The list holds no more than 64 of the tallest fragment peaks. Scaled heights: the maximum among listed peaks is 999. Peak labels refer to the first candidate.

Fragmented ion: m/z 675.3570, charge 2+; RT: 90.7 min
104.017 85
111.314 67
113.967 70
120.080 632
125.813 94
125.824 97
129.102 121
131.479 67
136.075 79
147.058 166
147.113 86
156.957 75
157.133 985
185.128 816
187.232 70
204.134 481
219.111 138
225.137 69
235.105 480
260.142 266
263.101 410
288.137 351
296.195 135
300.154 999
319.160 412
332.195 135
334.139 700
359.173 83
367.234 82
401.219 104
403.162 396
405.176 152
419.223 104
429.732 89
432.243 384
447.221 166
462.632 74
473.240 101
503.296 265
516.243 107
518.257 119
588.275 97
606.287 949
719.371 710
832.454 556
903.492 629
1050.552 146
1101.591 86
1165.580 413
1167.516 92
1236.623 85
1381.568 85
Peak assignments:
300.154 b3+
157.133 a2+
606.287 y5+
185.128 b2+
719.371 y6+
334.139 ADF internal
120.080 immonium F
903.492 y8+
832.454 y7+
204.134 y2+
235.105 DF-CO internal
1165.580 y10+
319.160 y3+
263.101 DF internal
403.162 C[Propionamide]LD internal
432.243 y4+
288.137 LC[Propionamide] internal
260.142 LC[Propionamide]-CO internal
447.221 b4+
405.176 ADFA internal
1050.552 y9+
219.111 FA internal
332.195 FAL internal
129.102 y1-H2O+
518.257 b5+
516.243 LC[Propionamide]LD internal
401.219 LLC[Propionamide] internal
419.223 a4+
588.275 y5-H2O+
147.113 y1+
1236.623 y11+
Assignment: LADFALLC[Propionamide]LDGK, 90%
Modified residues: propionamide on C8 | Theoretical neutral mass: 1348.7061 Da | Error: -4.9 ppm | Bonds covered: 11 of 11 | Protein: Lactotransferrin (LTF, P02788) | Species: Homo sapiens | Order not fixed by the main ion series: none

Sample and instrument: The study's record names Mycobacterium tuberculosis and Homo sapiens. Conditions of this sample: extract: FASP tryptic digest. The digesting enzyme was trypsin. The mass spectrometer used was Q Exactive, with HCD as the fragmentation method.